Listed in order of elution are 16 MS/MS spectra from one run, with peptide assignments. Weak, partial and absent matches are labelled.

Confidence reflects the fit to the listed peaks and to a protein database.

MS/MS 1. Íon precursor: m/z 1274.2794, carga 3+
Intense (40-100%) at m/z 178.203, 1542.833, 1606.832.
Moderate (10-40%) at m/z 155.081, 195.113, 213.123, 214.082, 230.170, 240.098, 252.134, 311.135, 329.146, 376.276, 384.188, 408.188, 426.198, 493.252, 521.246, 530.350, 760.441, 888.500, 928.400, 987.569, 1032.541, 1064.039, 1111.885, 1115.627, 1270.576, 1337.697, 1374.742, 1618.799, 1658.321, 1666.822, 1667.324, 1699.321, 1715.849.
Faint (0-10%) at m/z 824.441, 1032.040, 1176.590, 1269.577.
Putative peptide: SSGPPPPSGSSGSEAAAGAAAPASQHPATGTGAVQTEAM[+15.9949]K[+229.1629]
Posterior probability: 60%
Runners-up: another sequence or form - 40%
Ion assignments:
b(3)-H2O 214.08
intact tag 230.17
int(GPP) 252.13
b(4)-H2O 311.14
b(4) 329.15
y(1) 376.28
int(PASQ) 384.19
b(5)-H2O 408.19
b(5) 426.20
int(PASQH) 521.25
y(3)-CH4SO 530.35
y(5)-CH4SO 760.44
y(5) 824.44
y(6)-CH4SO 888.50
y(7)-CH4SO 987.57
y(19)-CH4SO(2+) 1032.04
y(19)-CH4SO(2+)+i 1032.54
y(19)(2+) 1064.04
y(9)-CH4SO 1115.63
y(11) 1337.70
y(12)-CH4SO 1374.74
y(14)-CH4SO 1542.83
y(14) 1606.83

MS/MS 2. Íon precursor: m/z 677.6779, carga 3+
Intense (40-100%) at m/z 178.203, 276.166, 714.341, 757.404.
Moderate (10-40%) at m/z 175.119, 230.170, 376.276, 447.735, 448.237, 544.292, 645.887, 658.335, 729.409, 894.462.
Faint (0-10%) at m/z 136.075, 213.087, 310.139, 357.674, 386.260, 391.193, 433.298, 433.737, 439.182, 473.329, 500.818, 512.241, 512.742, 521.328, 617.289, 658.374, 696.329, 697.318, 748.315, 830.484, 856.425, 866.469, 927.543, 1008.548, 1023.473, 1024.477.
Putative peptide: [+229.1629]-AQDGGVHIPPDPPEDTR isolated at M+1
Posterior probability: 99%
Modifications: a TMT 6/10/11-plex tag on the N-terminus
Ion assignments:
y(1) 175.12
int(PD) 213.09
intact tag 230.17
y(2) 276.17
int(PPD) 310.14
y(6)(2+) 357.67
y(3) 391.19
int(DPPE) 439.18
b(7)(2+) 447.74
b(7)(2+)+i 448.24
y(9)(2+) 512.24
y(9)(2+)+i 512.74
b(3) 544.29
y(5) 617.29
b(5) 658.34
y(6)-H2O 696.33
y(6)-NH3 697.32
y(6) 714.34
a(6) 729.41
b(6) 757.40
a(7) 866.47
b(7) 894.46
y(9) 1023.47
y(9)+i 1024.48

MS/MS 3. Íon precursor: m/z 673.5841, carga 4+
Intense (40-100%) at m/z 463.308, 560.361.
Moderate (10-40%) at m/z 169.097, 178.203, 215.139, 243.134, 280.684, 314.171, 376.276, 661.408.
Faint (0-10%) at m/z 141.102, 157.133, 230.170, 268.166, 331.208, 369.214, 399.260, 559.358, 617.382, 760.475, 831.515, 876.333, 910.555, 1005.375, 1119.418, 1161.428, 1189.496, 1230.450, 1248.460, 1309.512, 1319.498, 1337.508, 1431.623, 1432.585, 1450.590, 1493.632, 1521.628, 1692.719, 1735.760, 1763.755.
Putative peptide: LEAIEDDSGRETDSSSAPAVTPSK[+229.1629]
Posterior probability: 90%
Modifications: a TMT 6/10/11-plex tag on K24
Ion assignments:
int(AP-CO) 141.10
int(AP) 169.10
a(2) 215.14
intact tag 230.17
b(2) 243.13
int(PAV) 268.17
y(3)(2+) 280.68
b(3) 314.17
y(4)(2+) 331.21
int(PAVT) 369.21
y(1) 376.28
y(2) 463.31
y(3) 560.36
y(4) 661.41
y(5) 760.48
y(6) 831.52
y(7)-H2O 910.56
b(13) 1431.62
b(16) 1692.72
a(17) 1735.76
b(17) 1763.76

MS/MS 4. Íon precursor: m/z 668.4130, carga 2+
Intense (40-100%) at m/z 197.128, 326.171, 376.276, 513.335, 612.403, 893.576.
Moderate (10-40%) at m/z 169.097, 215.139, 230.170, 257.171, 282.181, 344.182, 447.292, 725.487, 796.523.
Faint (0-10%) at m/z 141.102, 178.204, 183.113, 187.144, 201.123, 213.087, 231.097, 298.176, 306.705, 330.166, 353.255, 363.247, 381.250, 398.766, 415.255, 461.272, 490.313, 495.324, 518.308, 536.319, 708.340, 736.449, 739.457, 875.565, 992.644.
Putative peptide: LTEVPALVHK[+229.1629]
Posterior probability: 99%
Modifications: a TMT 6/10/11-plex tag on K10
Ion assignments:
int(PA-CO) 141.10
int(PA) 169.10
a(2) 187.14
b(2)-H2O 197.13
int(TE-H2O) 213.09
b(2) 215.14
intact tag 230.17
int(TE) 231.10
int(PAL) 282.18
b(3)-H2O 326.17
int(TEV) 330.17
b(3) 344.18
y(1) 376.28
int(VPAL) 381.25
y(5)(2+) 398.77
y(6)(2+) 447.29
y(2)-H2O 495.32
y(2) 513.34
int(PALVH) 518.31
y(3) 612.40
y(4) 725.49
y(5) 796.52
y(6) 893.58
y(7) 992.64

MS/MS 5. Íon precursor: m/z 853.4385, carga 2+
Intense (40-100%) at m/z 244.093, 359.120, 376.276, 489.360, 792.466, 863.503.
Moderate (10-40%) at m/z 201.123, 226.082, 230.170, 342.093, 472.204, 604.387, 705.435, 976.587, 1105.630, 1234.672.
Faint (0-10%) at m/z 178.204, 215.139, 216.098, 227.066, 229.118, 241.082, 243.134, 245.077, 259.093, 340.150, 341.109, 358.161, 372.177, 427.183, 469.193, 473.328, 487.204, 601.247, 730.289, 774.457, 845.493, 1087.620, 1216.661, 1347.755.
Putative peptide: NEDLEEIASTDLK[+229.1629]
Posterior probability: 99%
Modifications: a TMT 6/10/11-plex tag on K13
Ion assignments:
int(DL-CO) 201.12
int(LE-CO) 215.14
a(2) 216.10
b(2)-H2O 226.08
b(2)-NH3 227.07
int(DL) 229.12
intact tag 230.17
int(EE-H2O) 241.08
int(LE) 243.13
b(2) 244.09
int(ED) 245.08
int(EE) 259.09
int(EDL-H2O) 340.15
b(3)-H2O 341.11
b(3)-NH3 342.09
int(EDL) 358.16
b(3) 359.12
int(LEE) 372.18
y(1) 376.28
b(4) 472.20
int(EDLE) 487.20
y(2) 489.36
b(5) 601.25
y(3) 604.39
y(4) 705.44
b(6) 730.29
y(5)-H2O 774.46
y(5) 792.47
y(6)-H2O 845.49
y(6) 863.50
y(7) 976.59
y(8)-H2O 1087.62
y(8) 1105.63
y(9)-H2O 1216.66
y(9) 1234.67
y(10) 1347.76

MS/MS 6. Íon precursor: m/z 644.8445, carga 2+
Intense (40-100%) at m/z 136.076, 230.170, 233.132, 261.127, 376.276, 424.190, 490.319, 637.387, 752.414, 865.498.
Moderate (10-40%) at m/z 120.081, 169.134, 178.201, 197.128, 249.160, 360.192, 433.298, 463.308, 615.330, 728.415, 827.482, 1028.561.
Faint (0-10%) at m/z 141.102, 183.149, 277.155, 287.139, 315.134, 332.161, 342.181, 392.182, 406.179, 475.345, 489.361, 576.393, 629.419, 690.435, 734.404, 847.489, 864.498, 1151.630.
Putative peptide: M[+15.9949]LYLDFGGK[+229.1629]
Posterior probability: 99%
Modifications: oxidation on M1 and a TMT 6/10/11-plex tag on K9
Ion assignments:
Imm-F 120.08
Imm-Y 136.08
b(2)-CH4SO 197.13
intact tag 230.17
a(2) 233.13
int(LY-CO) 249.16
b(2) 261.13
int(LY) 277.16
b(3)-CH4SO 360.19
y(1) 376.28
int(YLD) 392.18
b(3)-H2O 406.18
b(3) 424.19
y(2) 433.30
y(3) 490.32
y(4) 637.39
y(5)-H2O 734.40
y(5) 752.41
y(6)-H2O 847.49
y(6) 865.50
y(7) 1028.56

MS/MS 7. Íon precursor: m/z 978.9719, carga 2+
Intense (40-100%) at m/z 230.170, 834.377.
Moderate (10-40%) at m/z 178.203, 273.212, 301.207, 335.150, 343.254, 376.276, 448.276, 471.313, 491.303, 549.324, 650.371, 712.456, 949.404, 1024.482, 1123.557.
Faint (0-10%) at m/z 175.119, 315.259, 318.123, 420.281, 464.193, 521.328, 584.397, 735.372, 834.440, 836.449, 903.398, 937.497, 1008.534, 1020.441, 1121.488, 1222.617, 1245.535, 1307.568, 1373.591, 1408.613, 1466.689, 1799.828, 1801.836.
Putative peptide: [+229.1629]-AFTTWTAN[+0.9840]AGIEEC[+57.0215]R
Posterior probability: 99%
Modifications: a TMT 6/10/11-plex tag on the N-terminus, deamidation on N8 and carbamidomethylation on C14
Ion assignments:
y(1) 175.12
intact tag 230.17
a(1) 273.21
b(1) 301.21
y(2)-NH3 318.12
y(2) 335.15
a(2) 420.28
b(2) 448.28
y(3) 464.19
a(3) 521.33
b(3) 549.32
b(4) 650.37
y(7) 834.38
b(5) 836.45
b(6) 937.50
y(8) 949.40
b(7) 1008.53
y(9) 1020.44
y(10) 1121.49
b(8) 1123.56
y(11) 1307.57
y(12) 1408.61

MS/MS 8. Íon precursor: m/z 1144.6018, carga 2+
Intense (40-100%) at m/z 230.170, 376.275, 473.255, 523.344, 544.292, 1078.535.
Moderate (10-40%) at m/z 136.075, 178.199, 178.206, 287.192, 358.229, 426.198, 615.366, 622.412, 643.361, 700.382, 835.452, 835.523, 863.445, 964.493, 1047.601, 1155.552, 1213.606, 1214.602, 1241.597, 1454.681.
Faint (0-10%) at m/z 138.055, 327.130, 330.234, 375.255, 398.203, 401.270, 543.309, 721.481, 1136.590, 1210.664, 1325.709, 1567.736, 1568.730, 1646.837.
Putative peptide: [+229.1629]-GAN[+0.9840]AVGYTNYPDNVVFK[+229.1629]
Posterior probability: 99%
Modifications: a TMT 6/10/11-plex tag on the N-terminus, deamidation on N3 and a TMT 6/10/11-plex tag on K17
Ion assignments:
Imm-Y 136.08
intact tag 230.17
b(1) 287.19
int(PDN) 327.13
a(2) 330.23
b(2) 358.23
y(1) 376.28
int(PDNV) 426.20
b(3) 473.26
y(2) 523.34
b(4) 544.29
a(5) 615.37
y(3) 622.41
b(5) 643.36
b(6) 700.38
y(4) 721.48
a(7) 835.45
y(5) 835.52
b(7) 863.45
b(8) 964.49
y(7) 1047.60
b(9) 1078.54
y(8) 1210.66
a(10) 1213.61
a(10)+i 1214.60
b(10) 1241.60

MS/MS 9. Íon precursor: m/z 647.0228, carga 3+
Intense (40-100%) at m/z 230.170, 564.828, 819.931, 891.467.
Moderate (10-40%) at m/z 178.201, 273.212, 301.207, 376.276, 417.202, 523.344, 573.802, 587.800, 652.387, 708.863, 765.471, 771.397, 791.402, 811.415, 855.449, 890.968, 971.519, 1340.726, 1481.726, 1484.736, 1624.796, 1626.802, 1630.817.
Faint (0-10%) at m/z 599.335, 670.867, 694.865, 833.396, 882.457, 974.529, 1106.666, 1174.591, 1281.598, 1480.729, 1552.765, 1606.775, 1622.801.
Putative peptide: [+229.1629]-APNSPDVLEIEFK[+229.1629], carrying a sodium ion in place of a proton (+21.982 Da) at an undetermined site
Posterior probability: 90%
Ion assignments:
intact tag 230.17
a(1) 273.21
b(1) 301.21
y(1) 376.28
y(2) 523.34
b(4) 599.34
y(3) 652.39
y(9)(2+) 670.87
y(4) 765.47
y(12)-NH3(2+) 811.42
y(12)(2+) 819.93
b(6) 833.40
y(7) 1106.67
b(9) 1174.59
y(9) 1340.73

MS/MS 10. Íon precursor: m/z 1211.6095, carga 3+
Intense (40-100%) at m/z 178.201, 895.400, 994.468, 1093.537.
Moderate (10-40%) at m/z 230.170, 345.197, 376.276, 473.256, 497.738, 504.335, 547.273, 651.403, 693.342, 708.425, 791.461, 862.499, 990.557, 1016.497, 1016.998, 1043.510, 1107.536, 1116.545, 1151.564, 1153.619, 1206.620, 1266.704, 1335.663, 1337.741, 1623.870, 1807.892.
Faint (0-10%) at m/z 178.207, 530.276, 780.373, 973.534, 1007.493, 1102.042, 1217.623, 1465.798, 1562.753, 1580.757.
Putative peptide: [+229.1629]-DQGYSDVVLETGSVQHSAQALYQAM[+15.9949]GFQK[+229.1629] isolated at M+1
Posterior probability: 99%
Modifications: a TMT 6/10/11-plex tag on the N-terminus, oxidation on M25 and a TMT 6/10/11-plex tag on K29
Ion assignments:
intact tag 230.17
b(1) 345.20
y(1) 376.28
b(2) 473.26
y(2) 504.34
b(3) 530.28
y(3) 651.40
b(4) 693.34
y(4) 708.43
b(5) 780.37
y(5)-CH4SO 791.46
y(6)-CH4SO 862.50
b(6) 895.40
y(7)-CH4SO 990.56
b(7) 994.47
b(17)-H2O(2+) 1007.49
b(17)(2+) 1016.50
b(17)(2+)+i 1017.00
b(18)-NH3(2+) 1043.51
b(8) 1093.54
b(19)-NH3(2+) 1107.54
b(20)(2+) 1151.56
y(8)-CH4SO 1153.62
b(9) 1206.62
y(8) 1217.62
y(9)-CH4SO 1266.70
b(10) 1335.66
y(10)-CH4SO 1337.74
y(11)-CH4SO 1465.80
b(13)-H2O 1562.75
b(13) 1580.76
y(13)-CH4SO 1623.87
b(15) 1807.89

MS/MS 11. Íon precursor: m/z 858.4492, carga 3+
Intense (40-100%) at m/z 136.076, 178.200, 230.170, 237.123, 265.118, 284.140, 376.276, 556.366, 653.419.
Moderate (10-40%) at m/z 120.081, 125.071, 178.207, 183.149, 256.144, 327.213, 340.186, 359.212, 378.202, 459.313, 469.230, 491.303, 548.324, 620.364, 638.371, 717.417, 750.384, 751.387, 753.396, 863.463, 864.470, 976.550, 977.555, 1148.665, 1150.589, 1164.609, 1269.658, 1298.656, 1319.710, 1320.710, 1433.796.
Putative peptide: TYLVSGQPLEEVITYYPPM[+15.9949]K[+229.1629]
Posterior probability: 75%
Runners-up: another sequence or form - 25%
Ion assignments:
Imm-Y 136.08
intact tag 230.17
a(2) 237.12
b(2) 265.12
y(4)-CH4SO(2+) 327.21
int(PLE) 340.19
y(4)(2+) 359.21
y(1) 376.28
b(3) 378.20
y(2)-CH4SO 459.31
int(PLEE) 469.23
y(3)-CH4SO 556.37
y(3) 620.36
y(4)-CH4SO 653.42
y(4) 717.42
b(12)-H2O 1298.66

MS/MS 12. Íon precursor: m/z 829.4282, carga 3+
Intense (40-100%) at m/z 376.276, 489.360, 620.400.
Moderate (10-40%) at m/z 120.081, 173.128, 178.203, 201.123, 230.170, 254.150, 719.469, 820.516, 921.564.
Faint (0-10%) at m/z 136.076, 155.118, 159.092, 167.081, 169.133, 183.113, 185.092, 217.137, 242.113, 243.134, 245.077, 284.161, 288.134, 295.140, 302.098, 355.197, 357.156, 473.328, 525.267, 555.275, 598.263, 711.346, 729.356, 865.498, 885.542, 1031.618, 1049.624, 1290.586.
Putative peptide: LSATSTWLEDEGFGATTVMLK[+229.1629]
Posterior probability: 90%
Modifications: a TMT 6/10/11-plex tag on K21
Ion assignments:
Imm-F 120.08
Imm-W 159.09
a(2) 173.13
b(2)-H2O 183.11
b(2) 201.12
intact tag 230.17
int(LE) 243.13
int(ED) 245.08
b(3)-H2O 254.15
int(TW) 288.13
int(DEG) 302.10
b(4)-H2O 355.20
y(1) 376.28
y(2) 489.36
y(3) 620.40
y(4) 719.47
b(7)-H2O 729.36
y(5) 820.52
y(6) 921.56
y(8)-H2O 1031.62
y(8) 1049.62
b(12) 1290.59

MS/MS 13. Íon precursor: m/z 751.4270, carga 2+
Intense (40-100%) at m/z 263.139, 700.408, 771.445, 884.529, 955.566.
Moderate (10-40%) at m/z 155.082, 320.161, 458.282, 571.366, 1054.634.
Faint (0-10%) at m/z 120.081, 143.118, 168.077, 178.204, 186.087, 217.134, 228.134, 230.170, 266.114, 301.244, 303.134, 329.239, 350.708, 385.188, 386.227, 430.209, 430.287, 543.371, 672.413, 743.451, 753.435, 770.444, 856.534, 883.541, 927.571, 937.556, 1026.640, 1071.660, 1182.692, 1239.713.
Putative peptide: [+229.1629]-VEIEAIAVQGPF
Posterior probability: 99%
Modifications: a TMT 6/10/11-plex tag on the N-terminus
Ion assignments:
Imm-F 120.08
int(GP) 155.08
int(QG) 186.09
int(VQ) 228.13
intact tag 230.17
y(2) 263.14
a(1) 301.24
y(3) 320.16
b(1) 329.24
y(4)-H2O 430.21
a(2) 430.29
b(2) 458.28
a(3) 543.37
b(3) 571.37
a(4) 672.41
b(4) 700.41
a(5) 743.45
b(5)-H2O 753.44
b(5) 771.45
a(6) 856.53
b(6) 884.53
a(7) 927.57
b(7)-H2O 937.56
b(7) 955.57
a(8) 1026.64
b(8) 1054.63
b(9) 1182.69
b(10) 1239.71

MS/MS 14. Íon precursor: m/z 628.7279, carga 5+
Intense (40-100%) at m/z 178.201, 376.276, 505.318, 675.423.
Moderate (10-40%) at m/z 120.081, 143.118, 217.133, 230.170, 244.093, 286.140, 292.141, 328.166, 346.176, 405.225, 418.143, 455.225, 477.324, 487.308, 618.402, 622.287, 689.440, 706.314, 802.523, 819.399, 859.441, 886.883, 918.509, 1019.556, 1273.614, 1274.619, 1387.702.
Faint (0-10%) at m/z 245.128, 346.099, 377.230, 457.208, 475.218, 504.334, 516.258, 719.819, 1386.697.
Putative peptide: DGIEPGHIPGSVNIPFTEFLTNEGLEK[+229.1629]
Posterior probability: 90%
Modifications: a TMT 6/10/11-plex tag on K27
Ion assignments:
Imm-F 120.08
int(PF-CO) 217.13
intact tag 230.17
int(NE) 244.09
int(PF) 245.13
b(3) 286.14
int(PGH) 292.14
int(PFT-H2O) 328.17
int(PFT) 346.18
y(1) 376.28
int(PGHI) 405.23
int(PGSVN) 455.23
int(PFTE) 475.22
y(2)-H2O 487.31
y(2) 505.32
y(3) 618.40
int(PFTEF) 622.29
y(4) 675.42
b(7) 706.31
b(8) 819.40
y(6) 918.51
y(7) 1019.56
b(13) 1273.61
b(13)+i 1274.62
b(14) 1386.70
b(14)+i 1387.70

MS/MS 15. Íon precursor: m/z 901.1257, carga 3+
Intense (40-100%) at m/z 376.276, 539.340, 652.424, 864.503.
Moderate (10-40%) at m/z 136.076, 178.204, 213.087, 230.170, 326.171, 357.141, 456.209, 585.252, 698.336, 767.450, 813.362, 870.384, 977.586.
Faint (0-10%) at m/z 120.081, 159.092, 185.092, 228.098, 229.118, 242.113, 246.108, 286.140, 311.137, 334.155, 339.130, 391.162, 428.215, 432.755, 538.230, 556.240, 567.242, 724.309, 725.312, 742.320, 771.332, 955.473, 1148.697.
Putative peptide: SGTYFWPGSDVEIDGILPDIYK[+229.1629]
Posterior probability: 90%
Modifications: a TMT 6/10/11-plex tag on K22
Ion assignments:
Imm-F 120.08
Imm-Y 136.08
Imm-W 159.09
int(PD-CO) 185.09
int(PD) 213.09
b(3)-H2O 228.10
int(VE) 229.12
intact tag 230.17
int(PGS) 242.11
b(3) 246.11
int(IDG) 286.14
int(YF) 311.14
int(LPD) 326.17
int(FW) 334.16
int(PGSD) 357.14
y(1) 376.28
b(4)-H2O 391.16
y(5)(2+) 432.76
int(PGSDV) 456.21
b(5)-H2O 538.23
y(2) 539.34
b(5) 556.24
int(PGSDVE) 585.25
y(3) 652.42
b(6)-H2O 724.31
b(6) 742.32
y(4) 767.45
y(5) 864.50
y(6) 977.59

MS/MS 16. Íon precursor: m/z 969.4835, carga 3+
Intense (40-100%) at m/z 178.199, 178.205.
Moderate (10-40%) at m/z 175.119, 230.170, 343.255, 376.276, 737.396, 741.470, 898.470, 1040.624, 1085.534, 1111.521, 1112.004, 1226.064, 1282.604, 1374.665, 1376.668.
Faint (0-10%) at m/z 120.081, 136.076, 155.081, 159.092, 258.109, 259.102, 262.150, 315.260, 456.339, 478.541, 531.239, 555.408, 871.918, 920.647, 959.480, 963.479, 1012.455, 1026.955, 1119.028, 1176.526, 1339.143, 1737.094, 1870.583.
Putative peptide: [+229.1629]-ILVEGIGEVQEYVDVC[+57.0215]DYAAGLSR and a sodium ion in place of a proton (+21.982 Da), position not fixed by the fragments
Posterior probability: 90%
Ion assignments:
Imm-Y 136.08
y(1) 175.12
intact tag 230.17
y(2) 262.15
a(1) 315.26
b(1) 343.26
b(2) 456.34
b(3) 555.41
y(7) 737.40
b(5) 741.47
precursor-H2O(3+) 963.48
y(9) 1012.46
y(18)(2+) 1026.96
b(8) 1040.62
y(10) 1111.52
y(20)(2+) 1112.00
y(21)(2+) 1176.53
y(22)(2+) 1226.06
y(23)(2+) 1282.60

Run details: The analysed material came from Mus musculus. Experimental condition: run type: fraction series; material: liver; genotype: Hlcs floxed; time: 24 h fasted; tmt mix: eGFP-injected control and iCre-injected Hlcs liver knockout; fraction: 2. The protease here was trypsin. The mass spectrometer used was Orbitrap Fusion Lumos, with HCD as the fragmentation method.